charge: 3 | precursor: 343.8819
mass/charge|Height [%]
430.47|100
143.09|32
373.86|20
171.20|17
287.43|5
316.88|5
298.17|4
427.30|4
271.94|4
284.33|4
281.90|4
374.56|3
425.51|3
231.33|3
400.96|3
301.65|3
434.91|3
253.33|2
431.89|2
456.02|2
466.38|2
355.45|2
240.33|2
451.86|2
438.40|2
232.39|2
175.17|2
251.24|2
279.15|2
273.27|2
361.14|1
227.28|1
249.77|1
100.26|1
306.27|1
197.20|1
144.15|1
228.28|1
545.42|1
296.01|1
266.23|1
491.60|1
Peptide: GIIALHHLR
Certainty: almost certain
Molecular formula: C47H80N16O10
Theoretical neutral mass: 1028.6243 Da
Share of listed intensity explained: 71%
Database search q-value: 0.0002
Peak assignments: 425.51 y3; 281.90 y4++; 373.86 y6++; 430.47 y7++; 171.20 b2; 284.33 b3; 355.45 b4; 143.09 a2

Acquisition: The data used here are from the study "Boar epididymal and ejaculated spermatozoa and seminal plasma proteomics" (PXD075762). Species sampled: Sus scrofa domesticus. Sample details: strain: Pietrain; material: epididymal spermatozoa; health: mature fertile; fraction: gel band 15; extract: SDS extraction, SDS-PAGE in-gel tryptic digest. enzyme=trypsin. Spectra were acquired by CID fragmentation; the instrument was LTQ Orbitrap Velos. Expect fragment mass errors of up to 0.5 m/z.